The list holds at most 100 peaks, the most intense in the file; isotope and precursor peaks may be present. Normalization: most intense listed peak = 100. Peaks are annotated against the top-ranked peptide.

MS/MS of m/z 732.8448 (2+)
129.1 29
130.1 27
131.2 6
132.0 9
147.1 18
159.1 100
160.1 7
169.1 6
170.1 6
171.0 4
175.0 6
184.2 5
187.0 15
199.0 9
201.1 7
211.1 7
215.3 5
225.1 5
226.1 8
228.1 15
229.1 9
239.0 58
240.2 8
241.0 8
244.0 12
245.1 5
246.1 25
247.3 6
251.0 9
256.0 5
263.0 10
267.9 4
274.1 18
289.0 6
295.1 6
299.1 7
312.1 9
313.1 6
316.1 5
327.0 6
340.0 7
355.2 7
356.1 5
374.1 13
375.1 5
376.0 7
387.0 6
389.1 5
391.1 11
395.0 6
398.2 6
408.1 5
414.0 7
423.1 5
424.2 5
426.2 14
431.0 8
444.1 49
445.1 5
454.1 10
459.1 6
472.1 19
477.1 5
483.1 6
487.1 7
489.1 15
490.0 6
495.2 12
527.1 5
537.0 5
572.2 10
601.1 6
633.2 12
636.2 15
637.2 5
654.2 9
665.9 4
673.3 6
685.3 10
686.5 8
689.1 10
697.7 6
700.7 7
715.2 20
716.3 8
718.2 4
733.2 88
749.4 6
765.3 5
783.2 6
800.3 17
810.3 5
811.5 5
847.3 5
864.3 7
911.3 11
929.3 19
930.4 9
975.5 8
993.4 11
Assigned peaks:
y1	147.1
y2	246.1
y3	374.1
y4	489.1
y5	636.2
y6	749.4
y7	864.3
y8	993.4
b2	199.0
b4	472.1
b5	601.1
y1-H2O	129.1
y2-H2O	228.1
y7-NH3	847.3
b3-H2O	267.9
b4-H2O	454.1
a4	444.1
Imm-W	159.1
y4 M+1	490.0
y5 M+1	637.2
What it could be:
1) [Gln->pyro-Glu]-QSSWEDLM[Oxidation]DKVK, probability 0.99
Theoretical neutral mass: 1463.6602 Da
Precursor mass error: +10.1 ppm
Explained intensity: 32%
Source protein: Uncharacterized protein ORF107 (ORF107, F1D1C9)
Neutral mass: 1463.675 Da
Order not fixed by the main ion series: Q1-S2, S3-W4

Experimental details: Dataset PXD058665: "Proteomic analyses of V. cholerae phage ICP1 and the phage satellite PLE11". Organisms in this study: Vibrio cholerae O1 biovar El Tor str. N16961 and Vibrio phage ICP1_2006_E. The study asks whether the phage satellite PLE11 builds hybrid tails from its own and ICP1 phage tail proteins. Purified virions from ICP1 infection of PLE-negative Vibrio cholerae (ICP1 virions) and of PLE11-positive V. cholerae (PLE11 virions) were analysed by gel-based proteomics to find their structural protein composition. Sample conditions: strain: ICP1_2006_Dha_E deltaCRISPR deltacas2-3; material: purified ICP1 virions; genotype: PLE-negative host; treatment: infection with ICP1_2006_Dha_E deltaCRISPR deltacas2-3 at MOI 2.5. Peptides were produced with trypsin as the protease. The fragmentation method was HCD, and the measurements were made on Orbitrap Fusion Lumos. Fragment masses are of low resolution, good to about 0.5 m/z.